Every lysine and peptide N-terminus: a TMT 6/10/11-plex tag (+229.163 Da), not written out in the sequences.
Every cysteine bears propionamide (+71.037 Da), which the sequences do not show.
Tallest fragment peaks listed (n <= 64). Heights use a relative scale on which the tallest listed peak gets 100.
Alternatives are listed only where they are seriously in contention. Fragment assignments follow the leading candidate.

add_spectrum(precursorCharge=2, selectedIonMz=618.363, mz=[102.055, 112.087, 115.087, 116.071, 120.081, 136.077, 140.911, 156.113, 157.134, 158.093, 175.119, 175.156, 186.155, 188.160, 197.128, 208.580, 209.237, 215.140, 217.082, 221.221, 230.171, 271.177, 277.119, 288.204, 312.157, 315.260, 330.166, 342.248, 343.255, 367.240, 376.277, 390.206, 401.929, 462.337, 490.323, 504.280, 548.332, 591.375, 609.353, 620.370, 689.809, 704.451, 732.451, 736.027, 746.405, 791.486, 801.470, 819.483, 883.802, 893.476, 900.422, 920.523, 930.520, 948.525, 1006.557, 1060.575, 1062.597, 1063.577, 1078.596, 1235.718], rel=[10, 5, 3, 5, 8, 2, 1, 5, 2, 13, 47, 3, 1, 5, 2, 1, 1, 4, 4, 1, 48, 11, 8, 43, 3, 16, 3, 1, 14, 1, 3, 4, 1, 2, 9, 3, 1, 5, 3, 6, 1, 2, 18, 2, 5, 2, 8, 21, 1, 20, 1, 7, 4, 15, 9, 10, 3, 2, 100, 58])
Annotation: 102.055 immonium E, 112.087 immonium R-NH3, 120.081 immonium F, 158.093 y_1-NH3, 175.119 y_1, 217.082 int. SE, 230.171 cleaved tag, 271.177 y_2-NH3, 277.119 int. FE, 288.204 y_2, 312.157 int. ELS-H2O, 315.260 a_1, 330.166 int. ELS, 343.255 b_1, 390.206 int. FEL, 490.323 b_2, 504.280 y_4, 591.375 a_3, 609.353 parent-H2O^2+, 704.451 a_4, 732.451 b_4, 746.405 y_6, 791.486 a_5, 801.470 b_5-H2O, 819.483 b_5, 893.476 y_7, 930.520 b_6-H2O, 948.525 b_6, 1235.718 parent
Proposed sequence: LFELSELR, firm, 99%
Modifications: only the fixed ones
Chemical formula: C54[13C]4H95N12[15N]O16
Theoretical neutral mass: 1234.7124 Da
Matched intensity: 69%
Bond coverage: 6 of 7
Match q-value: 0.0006
Organism: Mus musculus
Stretches of unproven order: E3-L4

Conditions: The sample is from Mus musculus. Cleaved with trypsin. MS/MS acquired on LTQ Orbitrap Velos. These are deconvoluted peaks, so an ion of higher charge, the precursor included, can appear at its 1+ m/z.